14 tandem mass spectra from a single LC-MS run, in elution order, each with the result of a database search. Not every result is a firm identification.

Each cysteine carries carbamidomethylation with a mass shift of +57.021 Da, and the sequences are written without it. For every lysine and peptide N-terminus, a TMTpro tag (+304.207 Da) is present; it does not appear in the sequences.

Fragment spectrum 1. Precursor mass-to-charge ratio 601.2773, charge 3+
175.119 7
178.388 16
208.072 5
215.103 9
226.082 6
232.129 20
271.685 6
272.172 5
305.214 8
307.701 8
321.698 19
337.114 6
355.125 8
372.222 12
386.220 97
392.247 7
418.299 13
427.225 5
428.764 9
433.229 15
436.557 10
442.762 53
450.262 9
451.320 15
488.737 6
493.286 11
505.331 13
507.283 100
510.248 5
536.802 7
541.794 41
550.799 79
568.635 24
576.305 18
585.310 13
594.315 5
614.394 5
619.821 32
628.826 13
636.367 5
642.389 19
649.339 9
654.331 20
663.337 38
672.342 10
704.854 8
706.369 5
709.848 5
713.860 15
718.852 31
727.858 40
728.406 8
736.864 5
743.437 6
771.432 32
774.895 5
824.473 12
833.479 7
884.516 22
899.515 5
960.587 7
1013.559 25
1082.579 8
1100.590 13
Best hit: ISHELESSS(ph)SEVN [55%]; ISHELESS(ph)SSEVN [35%]; ISHELES(ph)SSSEVN [5%]
Localization is not certain.
Protein's organism: Mus musculus
Matched peaks (best match): 215.103 is y2-NH3 | 232.129 is y2 | 305.214 is tag ion | 321.698 is b3++ | 386.220 is b4++ | 418.299 is b1 | 442.762 is b5++ | 505.331 is b2 | 507.283 is b6++ | 541.794 is b7-H2O++ | 550.799 is b7++ | 585.310 is b8-H2O++ | 594.315 is b8++ | 614.394 is a3 | 628.826 is b9-H3PO4++ | 642.389 is b3 | 672.342 is b10-H3PO4++ | 736.864 is b11-H3PO4++ | 743.437 is a4 | 771.432 is b4 | 884.516 is b5 | 1013.559 is b6 | 1082.579 is b7-H2O | 1100.590 is b7

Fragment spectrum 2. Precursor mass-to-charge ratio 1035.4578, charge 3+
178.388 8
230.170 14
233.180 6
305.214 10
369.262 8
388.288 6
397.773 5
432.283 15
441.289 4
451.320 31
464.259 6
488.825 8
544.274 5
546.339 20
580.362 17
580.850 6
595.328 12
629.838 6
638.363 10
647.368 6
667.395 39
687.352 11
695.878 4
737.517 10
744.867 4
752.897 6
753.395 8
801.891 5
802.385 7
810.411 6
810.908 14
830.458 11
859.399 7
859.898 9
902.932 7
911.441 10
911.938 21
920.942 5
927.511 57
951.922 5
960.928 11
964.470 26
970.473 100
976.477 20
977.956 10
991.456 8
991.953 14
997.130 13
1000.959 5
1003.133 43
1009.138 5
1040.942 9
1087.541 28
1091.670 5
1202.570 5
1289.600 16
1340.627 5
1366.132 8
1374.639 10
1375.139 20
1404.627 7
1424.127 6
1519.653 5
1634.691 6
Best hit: KGS(ph)LDS(ph)DNDDSDCPYSEK [99%]
Matched intensity: 44%; Protein's organism: Mus musculus
Matched peaks: 305.214 is tag ion | 369.262 is b1++ | 397.773 is b2++ | 432.283 is b3-H3PO4++ | 451.320 is y1 | 464.259 is y5++ | 488.825 is b4-H3PO4++ | 544.274 is y6++ | 546.339 is b5-H3PO4++ | 580.362 is y2 | 595.328 is b5++ | 629.838 is b6-H3PO4++ | 667.395 is y3 | 687.352 is b7-H3PO4++ | 737.517 is b1 | 801.891 is b9-H3PO4++ | 802.385 is b9-H3PO4++ 13C | 830.458 is y4 | 859.399 is b10-H3PO4++ | 859.898 is b10-H3PO4++ 13C | 927.511 is y5 | 1087.541 is y6 | 1091.670 is b5-H3PO4 | 1202.570 is y7 | 1289.600 is y8 | 1404.627 is y9 | 1519.653 is y10

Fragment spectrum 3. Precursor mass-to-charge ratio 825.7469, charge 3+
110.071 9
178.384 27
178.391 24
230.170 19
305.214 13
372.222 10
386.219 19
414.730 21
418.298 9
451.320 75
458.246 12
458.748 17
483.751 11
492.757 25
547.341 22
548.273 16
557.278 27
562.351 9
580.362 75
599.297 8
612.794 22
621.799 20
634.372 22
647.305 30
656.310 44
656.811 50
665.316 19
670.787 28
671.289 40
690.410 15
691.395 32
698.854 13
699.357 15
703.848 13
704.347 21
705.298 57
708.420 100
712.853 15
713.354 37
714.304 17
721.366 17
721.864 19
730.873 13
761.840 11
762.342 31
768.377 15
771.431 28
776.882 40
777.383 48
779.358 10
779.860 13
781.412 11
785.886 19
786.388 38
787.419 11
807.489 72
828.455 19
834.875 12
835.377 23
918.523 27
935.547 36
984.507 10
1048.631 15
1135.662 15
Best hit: LESHGSS(ph)EESLQVQEK [90%]; LESHGS(ph)SEESLQVQEK [10%]
Localization is not certain.
Matched intensity: 60%; Protein's organism: Mus musculus
Matched peaks (best match): 110.071 is H immonium | 305.214 is tag ion | 386.219 is b4++ | 414.730 is b5++ | 418.298 is b1 | 451.320 is y1 | 458.246 is b6++ | 492.757 is b7-H3PO4++ | 547.341 is b2 | 557.278 is b8-H3PO4++ | 562.351 is y2-H2O | 580.362 is y2 | 621.799 is b9-H3PO4++ | 634.372 is b3 | 665.316 is b10-H3PO4++ | 670.787 is b9++ | 671.289 is b9++ 13C | 690.410 is y3-H2O | 691.395 is y3-NH3 | 705.298 is b10-H2O++ | 708.420 is y3 | 714.304 is b10++ | 721.864 is b11-H3PO4++ | 761.840 is b11-H2O++ | 771.431 is b4 | 785.886 is b12-H3PO4++ | 807.489 is y4 | 828.455 is b5 | 834.875 is b12++ | 835.377 is b12++ 13C | 918.523 is y5-NH3 | 935.547 is y5 | 984.507 is b7-H3PO4 | 1048.631 is y6 | 1135.662 is y7

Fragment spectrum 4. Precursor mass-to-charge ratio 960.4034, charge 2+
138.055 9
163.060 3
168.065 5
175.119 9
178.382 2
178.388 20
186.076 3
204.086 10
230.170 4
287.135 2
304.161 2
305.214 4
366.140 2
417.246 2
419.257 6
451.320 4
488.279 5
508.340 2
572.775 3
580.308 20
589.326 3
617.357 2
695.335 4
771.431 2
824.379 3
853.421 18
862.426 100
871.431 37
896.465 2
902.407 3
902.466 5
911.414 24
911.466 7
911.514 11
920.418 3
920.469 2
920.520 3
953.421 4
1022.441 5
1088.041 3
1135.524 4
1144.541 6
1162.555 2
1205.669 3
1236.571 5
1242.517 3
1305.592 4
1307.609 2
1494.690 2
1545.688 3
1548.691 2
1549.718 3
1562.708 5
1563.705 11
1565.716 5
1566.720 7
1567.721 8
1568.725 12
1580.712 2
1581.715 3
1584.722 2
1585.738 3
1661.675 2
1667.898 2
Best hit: NS(ph)TLS(ph)EEDYIER [98%]
Matched intensity: 23%; Protein's organism: Mus musculus
Matched peaks: 175.119 is y1 | 287.135 is y2-NH3 | 304.161 is y2 | 305.214 is tag ion | 417.246 is y3 | 419.257 is b1 | 488.279 is b2-H3PO4 | 580.308 is y4 | 589.326 is b3-H3PO4 | 695.335 is y5 | 824.379 is y6 | 911.414 is precursor-H3PO4++ | 953.421 is y7 | 1022.441 is y8-H3PO4 | 1135.524 is y9-H3PO4 | 1236.571 is y10-H3PO4 | 1242.517 is b8-H3PO4

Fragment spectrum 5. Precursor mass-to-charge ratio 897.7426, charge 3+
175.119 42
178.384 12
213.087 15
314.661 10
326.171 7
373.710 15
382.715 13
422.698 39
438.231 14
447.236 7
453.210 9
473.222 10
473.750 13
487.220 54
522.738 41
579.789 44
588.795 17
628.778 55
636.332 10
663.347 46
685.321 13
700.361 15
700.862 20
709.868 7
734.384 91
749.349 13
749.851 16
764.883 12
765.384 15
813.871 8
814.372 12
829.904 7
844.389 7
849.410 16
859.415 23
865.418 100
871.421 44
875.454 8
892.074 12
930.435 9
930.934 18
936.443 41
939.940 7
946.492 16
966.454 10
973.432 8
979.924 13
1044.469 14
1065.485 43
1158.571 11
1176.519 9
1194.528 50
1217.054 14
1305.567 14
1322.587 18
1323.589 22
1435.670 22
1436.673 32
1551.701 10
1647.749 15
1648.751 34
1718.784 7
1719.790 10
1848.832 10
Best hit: RS(ph)TDEAPDLQEESDAPLYDR [85%]; RST(ph)DEAPDLQEESDAPLYDR [10%]
Localization is not certain.
Matched intensity: 75%; Protein's organism: Mus musculus
Matched peaks (best match): 175.119 is y1 | 213.087 is int PD | 314.661 is b2++ | 326.171 is int PDL | 373.710 is b4-H3PO4++ | 422.698 is b4++ | 438.231 is b5-H3PO4++ | 453.210 is y3 | 473.750 is b6-H3PO4++ | 487.220 is b5++ | 522.738 is b6++ | 579.789 is b8-H3PO4++ | 628.778 is b8++ | 636.332 is b9-H3PO4++ | 663.347 is y5 | 685.321 is b9++ | 700.361 is b10-H3PO4++ | 700.862 is b10-H3PO4++ 13C | 734.384 is y6 | 749.349 is b10++ | 749.851 is b10++ 13C | 764.883 is b11-H3PO4++ | 765.384 is b11-H3PO4++ 13C | 813.871 is b11++ | 814.372 is b11++ 13C | 844.389 is b4 | 849.410 is y7 | 875.454 is b5-H3PO4 | 892.074 is precursor-NH3+++ | 930.435 is b14-H3PO4++ | 930.934 is b14-H3PO4++ 13C | 936.443 is y8 | 946.492 is b6-H3PO4 | 973.432 is b5 | 1044.469 is b6 | 1065.485 is y9 | 1158.571 is b8-H3PO4 | 1176.519 is y10-H2O | 1194.528 is y10 | 1305.567 is y11-NH3 | 1322.587 is y11 | 1323.589 is y11 13C | 1435.670 is y12 | 1436.673 is y12 13C | 1647.749 is y14 | 1718.784 is y15 | 1719.790 is y15 13C

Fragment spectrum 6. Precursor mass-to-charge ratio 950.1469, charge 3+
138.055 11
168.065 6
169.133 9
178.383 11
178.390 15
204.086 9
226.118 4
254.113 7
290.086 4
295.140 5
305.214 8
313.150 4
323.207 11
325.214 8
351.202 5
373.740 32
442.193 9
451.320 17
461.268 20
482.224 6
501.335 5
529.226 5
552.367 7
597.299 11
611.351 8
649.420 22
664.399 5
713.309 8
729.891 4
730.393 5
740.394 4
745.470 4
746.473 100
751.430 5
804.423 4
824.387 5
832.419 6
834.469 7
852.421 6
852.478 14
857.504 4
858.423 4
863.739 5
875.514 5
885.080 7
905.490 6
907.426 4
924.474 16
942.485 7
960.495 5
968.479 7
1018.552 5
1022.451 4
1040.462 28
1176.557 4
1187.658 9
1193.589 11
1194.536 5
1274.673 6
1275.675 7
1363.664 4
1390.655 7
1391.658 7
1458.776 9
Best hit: SS(ph)PPATDPGPVPSSPSQEPPTK [95%]; S(ph)SPPATDPGPVPSSPSQEPPTK [5%]
Localization is not certain.
Matched intensity: 57%; Protein's organism: Mus musculus
Matched peaks (best match): 295.140 is int PSQ-H2O | 305.214 is tag ion | 313.150 is int PSQ | 325.214 is y3++ | 351.202 is int PGPV | 373.740 is y4++ | 442.193 is int PSQE | 451.320 is y1 | 461.268 is b2-H3PO4 | 482.224 is int PPATD | 552.367 is y2 | 649.420 is y3 | 729.891 is y11++ | 730.393 is y11++ 13C | 746.473 is y4 | 824.387 is b5 | 857.504 is y5-H2O | 875.514 is y5 | 907.426 is b6-H2O | 942.485 is b7-H3PO4 | 1022.451 is b7-H2O | 1040.462 is b7 | 1187.658 is y8 | 1194.536 is b9 | 1390.655 is b11 | 1391.658 is b11 13C | 1458.776 is y11

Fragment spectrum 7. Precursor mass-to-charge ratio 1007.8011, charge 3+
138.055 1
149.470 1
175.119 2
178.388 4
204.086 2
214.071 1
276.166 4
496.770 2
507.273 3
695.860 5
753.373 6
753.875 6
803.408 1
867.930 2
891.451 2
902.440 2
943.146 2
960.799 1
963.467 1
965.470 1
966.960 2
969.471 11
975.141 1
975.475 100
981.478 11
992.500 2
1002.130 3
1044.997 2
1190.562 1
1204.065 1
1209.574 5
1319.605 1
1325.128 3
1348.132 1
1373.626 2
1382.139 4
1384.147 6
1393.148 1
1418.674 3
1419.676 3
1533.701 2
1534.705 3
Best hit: SDISERPSVDDVESET(ph)GSTGALETR [45%]; SDISERPSVDDVES(ph)ETGSTGALETR [30%]; SDISERPSVDDVESETGS(ph)TGALETR [10%]
Localization is not certain.
Matched peaks (best match): 175.119 is y1 | 276.166 is y2 | 496.770 is b6++ | 507.273 is b2 | 695.860 is b10++ | 753.373 is b11++ | 753.875 is b11++ 13C | 891.451 is y9 | 902.440 is b14-NH3++ | 966.960 is b15-NH3++ | 975.141 is precursor-H3PO4+++ | 975.475 is b15++ | 1002.130 is precursor-NH3+++ | 1190.562 is y12-H3PO4 | 1319.605 is y13-H3PO4 | 1373.626 is b23++ | 1418.674 is y14-H3PO4 | 1419.676 is y14-H3PO4 13C | 1533.701 is y15-H3PO4 | 1534.705 is y15-H3PO4 13C

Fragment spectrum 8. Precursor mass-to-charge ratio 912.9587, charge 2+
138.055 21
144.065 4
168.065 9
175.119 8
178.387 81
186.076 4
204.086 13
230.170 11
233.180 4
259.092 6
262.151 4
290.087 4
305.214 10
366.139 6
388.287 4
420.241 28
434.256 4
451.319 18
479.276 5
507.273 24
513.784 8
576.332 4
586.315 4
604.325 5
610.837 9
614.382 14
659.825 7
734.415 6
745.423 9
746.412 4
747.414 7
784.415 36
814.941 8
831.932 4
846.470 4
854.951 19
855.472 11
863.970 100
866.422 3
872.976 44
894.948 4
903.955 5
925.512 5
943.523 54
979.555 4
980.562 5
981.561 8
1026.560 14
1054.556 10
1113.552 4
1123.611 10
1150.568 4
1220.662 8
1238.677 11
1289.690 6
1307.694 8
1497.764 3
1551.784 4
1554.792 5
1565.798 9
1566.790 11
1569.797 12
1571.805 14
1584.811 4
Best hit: DSPPT(ph)PTMYK [99%]
Matched intensity: 49%; Protein's organism: Mus musculus
Matched peaks: 305.214 is tag ion | 420.241 is b1 | 451.319 is y1 | 479.276 is a2 | 507.273 is b2 | 513.784 is y6-H3PO4++ | 576.332 is a3 | 586.315 is b3-H2O | 604.325 is b3 | 610.837 is y8-H3PO4++ | 614.382 is y2 | 659.825 is y8++ | 745.423 is y3 | 784.415 is b5-H3PO4 | 846.470 is y4 | 863.970 is precursor-H3PO4++ | 903.955 is precursor-H2O++ | 925.512 is y5-H2O | 943.523 is y5 | 1026.560 is y6-H3PO4 | 1113.552 is b8-H3PO4 | 1123.611 is y7-H3PO4 | 1220.662 is y8-H3PO4 | 1307.694 is y9-H3PO4

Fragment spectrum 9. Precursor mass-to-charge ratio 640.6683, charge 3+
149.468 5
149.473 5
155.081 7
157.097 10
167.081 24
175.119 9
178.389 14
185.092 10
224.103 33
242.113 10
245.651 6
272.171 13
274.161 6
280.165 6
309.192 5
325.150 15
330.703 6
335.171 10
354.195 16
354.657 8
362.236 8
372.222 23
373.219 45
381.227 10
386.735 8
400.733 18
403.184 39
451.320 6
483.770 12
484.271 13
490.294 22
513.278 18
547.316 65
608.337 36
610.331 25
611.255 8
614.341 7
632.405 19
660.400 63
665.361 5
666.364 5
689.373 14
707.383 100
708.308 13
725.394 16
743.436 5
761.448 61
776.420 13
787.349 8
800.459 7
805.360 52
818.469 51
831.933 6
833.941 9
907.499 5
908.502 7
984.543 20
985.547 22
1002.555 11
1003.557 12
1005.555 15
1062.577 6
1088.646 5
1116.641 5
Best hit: GQGLTGPSLPPGT(ph)PTR [98%]
Matched intensity: 71%; Protein's organism: Mus musculus
Matched peaks: 155.081 is int GP | 157.097 is int PS-CO | 167.081 is int PS-H2O | 175.119 is y1 | 185.092 is int PS | 224.103 is int GPS-H2O | 242.113 is int GPS | 354.195 is y7-H3PO4++ | 354.657 is y6++ | 362.236 is b1 | 373.219 is y3 | 403.184 is y7++ | 490.294 is b2 | 513.278 is y5-H3PO4 | 547.316 is b3 | 610.331 is y6-H3PO4 | 611.255 is y5 | 632.405 is a4 | 660.400 is b4 | 707.383 is y7-H3PO4 | 708.308 is y6 | 743.436 is b5-H2O | 761.448 is b5 | 787.349 is y7-H2O | 800.459 is b6-H2O | 805.360 is y7 | 818.469 is b6 | 907.499 is y9-H3PO4 | 984.543 is b8-H2O | 985.547 is b8-H2O 13C | 1002.555 is b8 | 1003.557 is b8 13C

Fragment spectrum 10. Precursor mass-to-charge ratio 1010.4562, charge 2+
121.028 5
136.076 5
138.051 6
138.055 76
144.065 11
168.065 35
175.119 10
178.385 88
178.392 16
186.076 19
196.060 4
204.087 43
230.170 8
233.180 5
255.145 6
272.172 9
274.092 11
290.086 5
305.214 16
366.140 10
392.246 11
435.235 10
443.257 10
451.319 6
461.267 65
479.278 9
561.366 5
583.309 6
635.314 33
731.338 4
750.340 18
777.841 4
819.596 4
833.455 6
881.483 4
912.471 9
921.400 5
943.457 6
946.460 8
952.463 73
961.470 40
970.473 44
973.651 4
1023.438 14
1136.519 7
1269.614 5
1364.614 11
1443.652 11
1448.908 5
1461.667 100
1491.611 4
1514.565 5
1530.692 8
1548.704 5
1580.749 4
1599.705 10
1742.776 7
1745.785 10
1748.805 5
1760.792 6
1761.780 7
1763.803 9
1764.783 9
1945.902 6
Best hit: SS(ph)PPMLSADDAEYPR [98%]
Matched intensity: 37%; Protein's organism: Mus musculus
Matched peaks: 136.076 is Y immonium | 175.119 is y1 | 255.145 is y2-NH3 | 272.172 is y2 | 305.214 is tag ion | 392.246 is b1 | 435.235 is y3 | 461.267 is b2-H3PO4 | 635.314 is y5 | 731.338 is y13++ | 750.340 is y6 | 961.470 is precursor-H3PO4++ | 1023.438 is y9 | 1136.519 is y10 | 1364.614 is y12 | 1443.652 is y13-H2O | 1461.667 is y13 | 1530.692 is y14-H3PO4

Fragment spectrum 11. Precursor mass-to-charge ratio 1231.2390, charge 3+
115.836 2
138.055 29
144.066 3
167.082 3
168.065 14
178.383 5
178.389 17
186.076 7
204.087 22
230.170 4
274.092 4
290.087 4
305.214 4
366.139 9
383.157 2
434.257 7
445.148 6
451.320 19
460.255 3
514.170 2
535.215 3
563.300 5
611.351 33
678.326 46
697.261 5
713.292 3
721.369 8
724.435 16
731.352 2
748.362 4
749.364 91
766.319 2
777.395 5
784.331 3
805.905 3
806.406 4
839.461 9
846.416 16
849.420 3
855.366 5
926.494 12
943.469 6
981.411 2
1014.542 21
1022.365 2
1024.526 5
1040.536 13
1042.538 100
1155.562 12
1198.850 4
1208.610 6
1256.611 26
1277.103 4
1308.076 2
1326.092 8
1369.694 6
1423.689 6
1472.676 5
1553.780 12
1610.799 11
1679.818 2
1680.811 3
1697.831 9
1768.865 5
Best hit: EEDAPPVPS(ph)PTSCTAASGPSLTDNSDICK [80%]; EEDAPPVPSPTS(ph)CTAASGPSLTDNSDICK [10%]
Localization is not certain.
Protein's organism: Mus musculus
Matched peaks (best match): 305.214 is tag ion | 434.257 is b1 | 451.320 is y1 | 563.300 is b2 | 611.351 is y2 | 678.326 is b3 | 721.369 is a4 | 724.435 is y3 | 731.352 is b4-H2O | 749.364 is b4 | 777.395 is y11++ | 805.905 is y12++ | 806.406 is y12++ 13C | 839.461 is y4 | 846.416 is b5 | 849.420 is y13++ | 926.494 is y5 | 943.469 is b6 | 1014.542 is a7 | 1024.526 is b7-H2O | 1040.536 is y6 | 1042.538 is b7 | 1155.562 is y7 | 1208.610 is b9-H3PO4 | 1256.611 is y8 | 1369.694 is y9 | 1553.780 is y11 | 1610.799 is y12 | 1679.818 is y13-H2O | 1680.811 is y13-NH3 | 1697.831 is y13 | 1768.865 is y14

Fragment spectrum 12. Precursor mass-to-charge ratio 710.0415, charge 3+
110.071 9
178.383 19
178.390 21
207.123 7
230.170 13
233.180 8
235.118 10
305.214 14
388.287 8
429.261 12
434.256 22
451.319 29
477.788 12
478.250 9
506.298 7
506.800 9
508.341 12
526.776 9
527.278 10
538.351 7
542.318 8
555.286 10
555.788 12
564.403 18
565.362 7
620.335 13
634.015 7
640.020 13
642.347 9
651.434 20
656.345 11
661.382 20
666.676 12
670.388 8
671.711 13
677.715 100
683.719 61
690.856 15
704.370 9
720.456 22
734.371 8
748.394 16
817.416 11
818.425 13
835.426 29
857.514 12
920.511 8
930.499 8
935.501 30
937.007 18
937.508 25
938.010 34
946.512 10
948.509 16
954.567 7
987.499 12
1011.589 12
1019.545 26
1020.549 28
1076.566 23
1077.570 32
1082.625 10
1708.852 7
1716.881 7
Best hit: EWQSLAGPHS(ph)SKL [85%]; EWQSLAGPHSS(ph)KL [10%]
Localization is not certain.
Matched intensity: 43%; Protein's organism: Mus musculus
Matched peaks (best match): 110.071 is H immonium | 305.214 is tag ion | 429.261 is y5-H3PO4++ | 434.256 is b1 | 477.788 is y6-H3PO4++ | 478.250 is y5++ | 506.298 is y7-H3PO4++ | 506.800 is y7-H3PO4++ 13C | 526.776 is y6++ | 527.278 is y6++ 13C | 555.286 is y7++ | 555.788 is y7++ 13C | 564.403 is y2 | 620.335 is b2 | 651.434 is y3 | 690.856 is y10++ | 704.370 is precursor-NH3+++ | 720.456 is y4-H3PO4 | 748.394 is b3 | 817.416 is b4-H2O | 818.425 is y4 | 835.426 is b4 | 857.514 is y5-H3PO4 | 920.511 is a5 | 930.499 is b5-H2O | 948.509 is b5 | 954.567 is y6-H3PO4 | 1011.589 is y7-H3PO4 | 1019.545 is b6 | 1020.549 is b6 13C | 1076.566 is b7 | 1082.625 is y8-H3PO4

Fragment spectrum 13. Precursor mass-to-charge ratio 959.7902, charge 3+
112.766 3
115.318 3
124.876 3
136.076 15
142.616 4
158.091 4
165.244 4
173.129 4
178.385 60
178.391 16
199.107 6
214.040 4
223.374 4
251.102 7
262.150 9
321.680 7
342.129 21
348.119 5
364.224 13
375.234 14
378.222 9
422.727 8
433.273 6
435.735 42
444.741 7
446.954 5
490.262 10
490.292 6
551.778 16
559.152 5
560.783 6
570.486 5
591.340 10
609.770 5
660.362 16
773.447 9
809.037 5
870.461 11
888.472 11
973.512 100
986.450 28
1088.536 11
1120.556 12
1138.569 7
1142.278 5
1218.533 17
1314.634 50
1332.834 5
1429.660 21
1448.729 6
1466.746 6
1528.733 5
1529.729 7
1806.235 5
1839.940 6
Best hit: GAGTS(ph)LDYSLVDPEDPCILDISR [95%]
Matched intensity: 56%; Protein's organism: Mus musculus
Matched peaks: 136.076 is Y immonium | 158.091 is y1-NH3 | 251.102 is int YS | 262.150 is y2 | 342.129 is int DPE | 375.234 is y3 | 433.273 is b2 | 490.262 is y4 | 490.292 is b3 | 591.340 is b4 | 660.362 is b5-H3PO4 | 773.447 is b6-H3PO4 | 888.472 is b7-H3PO4 | 973.512 is y8 | 986.450 is b7 | 1088.536 is y9 | 1138.569 is b9-H3PO4 | 1218.533 is b9-H2O | 1314.634 is y11 | 1429.660 is y12 | 1528.733 is y13 | 1529.729 is y13 13C

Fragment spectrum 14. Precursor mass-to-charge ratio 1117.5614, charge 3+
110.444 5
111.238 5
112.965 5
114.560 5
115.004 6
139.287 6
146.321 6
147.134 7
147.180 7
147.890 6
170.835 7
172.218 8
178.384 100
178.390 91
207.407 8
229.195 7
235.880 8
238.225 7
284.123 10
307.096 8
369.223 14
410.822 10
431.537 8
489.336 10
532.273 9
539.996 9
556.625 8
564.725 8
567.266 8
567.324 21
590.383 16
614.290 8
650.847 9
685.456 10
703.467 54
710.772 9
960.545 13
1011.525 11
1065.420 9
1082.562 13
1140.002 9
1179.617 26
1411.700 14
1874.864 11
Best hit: AITLPCGPGEVLDLTYS(ph)PPAEAFPTPPR [85%]
Matched intensity: 32%; Protein's organism: Mus musculus
Matched peaks: 284.123 is int PGE | 369.223 is y3 | 489.336 is b2 | 567.324 is y5 | 590.383 is b3 | 685.456 is b4-H2O | 703.467 is b4 | 960.545 is b6 | 1082.562 is y10 | 1179.617 is y11 | 1411.700 is y13-H3PO4

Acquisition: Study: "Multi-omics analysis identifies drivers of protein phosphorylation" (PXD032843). The sample was obtained from Mus musculus. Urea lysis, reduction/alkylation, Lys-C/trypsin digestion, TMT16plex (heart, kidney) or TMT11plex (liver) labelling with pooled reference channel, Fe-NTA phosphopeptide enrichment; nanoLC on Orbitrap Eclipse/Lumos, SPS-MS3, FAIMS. Experimental condition: strain: Collaborative Cross strains (mixed in multiplex); material: kidney; treatment: fasted 6 hours; extract: Fe-NTA phosphopeptide enrichment; multiplexed samples: male and female mice of 58 Collaborative Cross strains plus pooled reference. Digested with trypsin. The peptide ions were fragmented by HCD.